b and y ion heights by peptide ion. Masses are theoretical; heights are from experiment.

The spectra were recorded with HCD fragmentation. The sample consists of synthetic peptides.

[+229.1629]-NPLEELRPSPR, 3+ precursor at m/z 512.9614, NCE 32
175.119, 17 <y1>
228.632, 6 <y4 2+>
272.172, 3 <y2>
306.682, 3 <y5 2+>
344.213, 49 <b1>
363.224, 100 <y6 2+>
427.746, 25 <y7 2+>
441.266, 4 <b2>
456.257, 43 <y4>
492.267, 14 <y8 2+>
541.314, 17 <b7 2+>
554.350, 12 <b3>
589.840, 2 <b8 2+>
597.336, 29 <y10 2+>
633.356, 12 <b9 2+>
683.393, 31 <b4>
812.435, 46 <b5>
925.519, 4 <b6>

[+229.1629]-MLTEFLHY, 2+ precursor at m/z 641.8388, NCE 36
182.081, 1 <y1>
319.140, 34 <y2>
361.211, 9 <b1>
432.224, 1 <y3>
474.295, 11 <b2>
551.302, 2 <b7 2+>
575.342, 12 <b3>
579.293, 1 <y4>
704.385, 82 <b4>
851.453, 100 <b5>
964.538, 41 <b6>

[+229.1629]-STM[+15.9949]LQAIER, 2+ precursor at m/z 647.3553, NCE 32
175.119, 100 <y1>
304.162, 7 <y2>
317.202, 22 <b1>
417.246, 6 <y3>
418.250, 15 <b2>
488.283, 17 <y4>
565.285, 21 <b3>
616.341, 16 <y5>
678.369, 13 <b4>
729.425, 14 <y6>
806.428, 22 <b5>
877.465, 40 <b6>
977.508, 9 <y8>
990.549, 16 <b7>
1119.592, 31 <b8>

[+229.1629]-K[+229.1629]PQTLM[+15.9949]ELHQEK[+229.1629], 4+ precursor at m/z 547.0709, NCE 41
294.218, 25 <b1 2+>
338.192, 1 <y6 3+>
376.276, 62 <y1>
385.722, 36 <y4 2+>
406.773, 14 <b3 2+>
442.264, 8 <y5 2+>
457.297, 49 <b4 2+>
505.318, 78 <y2>
506.785, 1 <y6 2+>
513.839, 70 <b5 2+>
587.357, 15 <b6 2+>
633.377, 100 <y3>
651.878, 29 <b7 2+>
708.420, 8 <b8 2+>
770.436, 30 <y4>
883.520, 4 <y5>
913.587, 3 <b4>
1012.562, 3 <y6>
1026.671, 4 <b5>

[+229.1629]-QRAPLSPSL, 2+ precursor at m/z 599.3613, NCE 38
132.102, 6 <y1>
219.134, 33 <y2>
316.187, 100 <y3>
341.714, 12 <b4 2+>
358.229, 11 <b1>
398.256, 25 <b5 2+>
403.219, 19 <y4>
441.772, 49 <b6 2+>
490.298, 25 <b7 2+>
514.330, 21 <b2>
533.814, 46 <b8 2+>
613.356, 8 <y6>
682.420, 3 <b4>
684.393, 3 <y7>
795.504, 20 <b5>
840.494, 8 <y8>
882.536, 37 <b6>
1066.621, 3 <b8>

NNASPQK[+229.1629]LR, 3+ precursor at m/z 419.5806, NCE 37
175.119, 32 <y1>
229.093, 8 <b2>
288.203, 3 <y2>
300.130, 3 <b3>
323.234, 6 <y3 2+>
387.263, 12 <y4 2+>
435.790, 100 <y5 2+>
479.306, 39 <y6 2+>
514.824, 27 <y7 2+>
571.846, 8 <y8 2+>
645.461, 2 <y3>